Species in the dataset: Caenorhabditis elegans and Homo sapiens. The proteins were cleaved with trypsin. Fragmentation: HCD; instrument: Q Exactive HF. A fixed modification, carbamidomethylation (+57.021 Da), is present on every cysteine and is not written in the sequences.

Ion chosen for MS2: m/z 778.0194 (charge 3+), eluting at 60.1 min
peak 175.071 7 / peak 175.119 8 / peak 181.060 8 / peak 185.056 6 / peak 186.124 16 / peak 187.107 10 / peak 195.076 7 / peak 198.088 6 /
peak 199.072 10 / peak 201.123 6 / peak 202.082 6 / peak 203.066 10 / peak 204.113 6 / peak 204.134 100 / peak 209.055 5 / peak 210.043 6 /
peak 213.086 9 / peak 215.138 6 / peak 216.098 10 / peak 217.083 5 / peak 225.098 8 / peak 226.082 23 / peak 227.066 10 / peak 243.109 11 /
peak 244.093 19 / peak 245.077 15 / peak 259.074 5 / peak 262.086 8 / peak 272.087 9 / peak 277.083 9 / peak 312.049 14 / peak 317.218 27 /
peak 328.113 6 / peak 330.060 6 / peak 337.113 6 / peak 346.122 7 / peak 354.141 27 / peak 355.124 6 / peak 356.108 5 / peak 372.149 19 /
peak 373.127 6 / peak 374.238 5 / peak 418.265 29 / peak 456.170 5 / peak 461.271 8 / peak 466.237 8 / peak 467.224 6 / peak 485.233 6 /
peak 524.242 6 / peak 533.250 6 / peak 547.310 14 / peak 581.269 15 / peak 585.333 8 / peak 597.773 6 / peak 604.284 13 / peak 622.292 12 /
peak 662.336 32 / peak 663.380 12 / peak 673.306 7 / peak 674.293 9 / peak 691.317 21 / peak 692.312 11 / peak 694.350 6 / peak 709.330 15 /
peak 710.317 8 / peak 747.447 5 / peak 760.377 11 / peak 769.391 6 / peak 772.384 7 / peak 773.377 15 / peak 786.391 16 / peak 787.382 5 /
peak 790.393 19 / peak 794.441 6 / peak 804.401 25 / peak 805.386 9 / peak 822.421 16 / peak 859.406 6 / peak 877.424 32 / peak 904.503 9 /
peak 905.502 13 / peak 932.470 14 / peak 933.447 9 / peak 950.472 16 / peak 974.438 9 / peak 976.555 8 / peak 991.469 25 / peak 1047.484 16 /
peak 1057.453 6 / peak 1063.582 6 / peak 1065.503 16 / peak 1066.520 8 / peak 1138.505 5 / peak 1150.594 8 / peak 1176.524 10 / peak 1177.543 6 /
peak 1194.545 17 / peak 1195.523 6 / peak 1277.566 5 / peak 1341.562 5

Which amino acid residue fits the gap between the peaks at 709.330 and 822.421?
The gap comes to 113.091. The residue that fits is leucine or isoleucine (L/I), residue mass 113.084.

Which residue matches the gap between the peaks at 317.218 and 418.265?
Here the gap is 101.047, a match for threonine (T) with its residue mass of 101.048.

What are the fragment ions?
186.124	y2-18
187.107	y2-17
201.123	y4-17^2
202.082	internal NS
204.134	y2
215.138	internal TI
216.098	a2
217.083	internal DE-28
225.098	internal HS
226.082	b2-18
227.066	b2-17
243.109	internal NQ
244.093	b2
245.077	internal DE
259.074	internal EM[Oxidation]-18
262.086	internal M[Oxidation]N
277.083	internal EM[Oxidation]
317.218	y3
328.113	internal DET-18
346.122	internal DET
354.141	b3-18
355.124	b3-17
372.149	b3
418.265	y4
466.237	internal QIHS
467.224	b4-18
485.233	b4
524.242	b9-18^2
533.250	b9^2
547.310	y5
597.773	b10^2
604.284	b5-18
622.292	b5
662.336	y6
691.317	b6-18
709.330	b6
772.384	y7-18
773.377	y7-17
790.393	y7
804.401	b7-18
805.386	b7-17
822.421	b7
859.406	y8-18
877.424	y8
932.470	b8-18
933.447	b8-17
950.472	b8
974.438	y9-17
991.469	y9
1047.484	b9-18
1065.503	b9
1138.505	y10
1176.524	b10-18
1194.545	b10
1341.562	b11

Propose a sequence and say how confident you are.
ENQIHSLQDEM[Oxidation]NSQDETIGK
Conf.: 99%
Other candidates: none

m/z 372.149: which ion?
The annotation at m/z 372.149 is b3, which stands for the first 3 residues (ENQ), charge 1+.

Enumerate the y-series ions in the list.
y2, y3, y4, y5, y6, y7, y8, y9 and y10.

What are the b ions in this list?
b2, b3, b4, b5, b6, b7, b8, b9, b10 and b11.